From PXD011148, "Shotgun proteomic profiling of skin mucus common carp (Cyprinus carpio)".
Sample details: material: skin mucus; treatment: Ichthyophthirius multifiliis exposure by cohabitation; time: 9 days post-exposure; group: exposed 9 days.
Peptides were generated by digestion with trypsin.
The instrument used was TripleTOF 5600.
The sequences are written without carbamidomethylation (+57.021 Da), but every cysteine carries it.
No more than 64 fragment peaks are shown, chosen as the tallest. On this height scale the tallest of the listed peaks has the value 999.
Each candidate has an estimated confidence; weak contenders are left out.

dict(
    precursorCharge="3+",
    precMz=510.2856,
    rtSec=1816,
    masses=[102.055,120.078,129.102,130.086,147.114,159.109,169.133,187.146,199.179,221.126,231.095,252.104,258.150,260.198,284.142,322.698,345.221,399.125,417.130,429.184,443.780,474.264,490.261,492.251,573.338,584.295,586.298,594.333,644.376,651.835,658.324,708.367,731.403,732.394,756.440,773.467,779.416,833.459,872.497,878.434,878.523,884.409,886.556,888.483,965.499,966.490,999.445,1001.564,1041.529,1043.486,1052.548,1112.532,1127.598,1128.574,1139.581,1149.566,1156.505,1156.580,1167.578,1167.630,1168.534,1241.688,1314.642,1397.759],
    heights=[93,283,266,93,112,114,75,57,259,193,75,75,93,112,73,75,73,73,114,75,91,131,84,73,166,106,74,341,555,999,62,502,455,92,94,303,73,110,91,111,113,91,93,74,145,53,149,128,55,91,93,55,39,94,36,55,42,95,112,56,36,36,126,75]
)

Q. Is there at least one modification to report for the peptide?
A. No modifications to list.

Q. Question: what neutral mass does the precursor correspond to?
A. Evaluating 3 × (m/z − 1.00728) gives 1527.835 Da.

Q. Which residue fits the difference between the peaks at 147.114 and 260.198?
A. A residue mass of 113.084, that of leucine or isoleucine (L/I), matches the observed gap of 113.084.

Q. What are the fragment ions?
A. immonium E (102.055) | y1-H2O (129.102) | y1-NH3 (130.086) | y1 (147.114) | a2 (199.179) | y2 (260.198) | DGED internal (417.130) | y7 2+ (443.780) | y10 2+ (594.333) | y11 2+ (651.835) | y12 2+ (708.367) | y6-NH3 (756.440) | y6 (773.467) | y7 (886.556) | y8 (1001.564) | y12-H2O (1397.759)

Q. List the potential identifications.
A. {"LLDGEDIQRQTIK": "99%"}

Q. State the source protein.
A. IF rod domain-containing protein (LOC109047310, A0A8C2BDE3), residues 383 to 395.